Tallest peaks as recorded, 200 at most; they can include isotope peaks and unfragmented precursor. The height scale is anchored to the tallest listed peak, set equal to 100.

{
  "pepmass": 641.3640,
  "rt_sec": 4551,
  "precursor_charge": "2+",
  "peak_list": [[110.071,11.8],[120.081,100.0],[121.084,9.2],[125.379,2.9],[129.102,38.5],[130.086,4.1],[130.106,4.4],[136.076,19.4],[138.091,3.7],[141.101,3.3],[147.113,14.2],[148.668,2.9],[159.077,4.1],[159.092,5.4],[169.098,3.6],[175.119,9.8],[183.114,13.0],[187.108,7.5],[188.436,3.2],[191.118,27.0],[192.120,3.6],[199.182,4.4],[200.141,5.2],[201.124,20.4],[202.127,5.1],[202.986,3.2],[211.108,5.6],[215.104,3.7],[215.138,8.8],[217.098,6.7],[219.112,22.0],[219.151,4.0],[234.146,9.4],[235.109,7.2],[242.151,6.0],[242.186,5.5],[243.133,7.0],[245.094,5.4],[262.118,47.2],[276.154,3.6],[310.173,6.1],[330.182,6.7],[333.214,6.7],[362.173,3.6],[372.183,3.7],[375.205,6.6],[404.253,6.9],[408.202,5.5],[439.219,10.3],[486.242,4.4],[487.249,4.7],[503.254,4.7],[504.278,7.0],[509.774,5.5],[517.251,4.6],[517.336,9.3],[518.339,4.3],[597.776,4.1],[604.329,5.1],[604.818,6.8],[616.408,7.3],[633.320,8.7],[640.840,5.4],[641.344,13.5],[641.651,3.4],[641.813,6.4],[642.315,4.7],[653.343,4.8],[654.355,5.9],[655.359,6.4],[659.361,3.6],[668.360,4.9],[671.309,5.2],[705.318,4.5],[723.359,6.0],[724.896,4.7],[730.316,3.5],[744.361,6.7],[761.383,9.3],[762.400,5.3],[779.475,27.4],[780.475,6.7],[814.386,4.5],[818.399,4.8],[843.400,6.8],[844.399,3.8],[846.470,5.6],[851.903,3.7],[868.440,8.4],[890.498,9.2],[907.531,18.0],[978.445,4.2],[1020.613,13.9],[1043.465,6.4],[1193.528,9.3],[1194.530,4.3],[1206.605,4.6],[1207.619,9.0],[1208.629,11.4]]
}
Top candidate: FNIQYVLAVSK
ID confidence: 99%
Molecular formula: C61H96N14O16
Precursor error: +0.4 ppm
Source protein: Periodic tryptophan protein 2 homolog (Pwp2, Q8BU03)
Taxon: Mus musculus
Neutral mass: 1280.713 Da
Order taken from the database: F1-N2
Fragment matches:
120.081 → F immonium
121.084 → F immonium isotope
129.102 → y1-H2O
130.086 → y1-NH3
130.106 → y1-H2O isotope
136.076 → Y immonium
147.113 → y1
234.146 → y2
245.094 → b2-NH3
262.118 → b2
333.214 → y3
375.205 → b3
404.253 → y4
486.242 → b4-NH3
517.336 → y5
518.339 → y5 isotope
616.408 → y6
779.475 → y7
780.475 → y7 isotope
890.498 → y8-NH3
907.531 → y8
1020.613 → y9
Probable co-eluting peptide: AFVDFFSQC[Carbamidomethyl]LHEEYK/3 at m/z 640.62, with b2 219.112, y3 439.219, y5 705.318, b7 814.386, y7 978.445, y9 1193.528

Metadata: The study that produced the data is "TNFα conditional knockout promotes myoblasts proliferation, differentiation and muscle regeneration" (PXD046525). The origin of the sample is Mus musculus. Sample conditions: material: primary myoblasts; genotype: floxed control (Tnf flox); time: 2 days differentiation; extract: nuclear protein fraction. Enzyme used for proteolysis: trypsin. MS2 spectra: HCD, acquired on Orbitrap Exploris 480.